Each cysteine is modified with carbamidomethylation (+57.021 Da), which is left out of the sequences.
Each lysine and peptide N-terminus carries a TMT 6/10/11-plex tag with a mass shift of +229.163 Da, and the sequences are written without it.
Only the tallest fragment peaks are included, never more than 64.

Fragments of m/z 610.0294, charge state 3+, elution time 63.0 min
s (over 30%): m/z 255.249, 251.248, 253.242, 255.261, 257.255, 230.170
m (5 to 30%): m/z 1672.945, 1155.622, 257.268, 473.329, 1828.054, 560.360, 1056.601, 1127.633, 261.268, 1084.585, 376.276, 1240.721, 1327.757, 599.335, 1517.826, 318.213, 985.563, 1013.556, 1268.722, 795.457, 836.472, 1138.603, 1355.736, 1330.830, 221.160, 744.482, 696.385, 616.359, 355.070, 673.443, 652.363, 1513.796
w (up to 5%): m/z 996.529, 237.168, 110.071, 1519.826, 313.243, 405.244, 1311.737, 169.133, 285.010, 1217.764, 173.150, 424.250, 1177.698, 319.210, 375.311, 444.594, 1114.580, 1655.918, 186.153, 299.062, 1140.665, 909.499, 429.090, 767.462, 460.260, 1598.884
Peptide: TERPVNSAAISPK (0.99)
Elemental formula: C74[13C]8H140N20[15N]2O24
Mass error: +2.4 ppm
Bonds covered: 8 of 12
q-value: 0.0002
Protein: Eukaryotic translation initiation factor 3 subunit I (EIF3I, A0A3Q2D960)
Position in protein: 228-240
Observed mass: 1827.066 Da
Annotated peaks:
ion	m/z
y(1)+	376.276
y(2)+	473.329
y(2)++	237.168
y(3)+	560.360
y(4)+	673.443
y(5)+	744.482
b(2)+	460.260
b(3)+	616.359
b(7)+	1013.556
b(8)+	1084.585
b(9)+	1155.622
b(10)+	1268.722
b(11)+	1355.736
b(3)-NH3+	599.335
b(4)-NH3+	696.385
b(5)-NH3+	795.457
b(6)-NH3+	909.499
b(7)-NH3+	996.529
b(9)-NH3+	1138.603
a(7)+	985.563
a(8)+	1056.601
a(9)+	1127.633
a(10)+	1240.721
a(11)+	1327.757
whole tag	230.170

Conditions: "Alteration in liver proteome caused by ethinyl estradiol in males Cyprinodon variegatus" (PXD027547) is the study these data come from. Sampled organism(s): Cyprinodon variegatus. Recorded for this sample: run type: fraction series; material: liver; sex: male; TMT mix: 5 ethinyl estradiol 100 ng/L pools and 5 solvent control (DMSO) pools; time: 7 days exposure. Protease for the digest: trypsin. The spectra were recorded on LTQ Orbitrap Elite.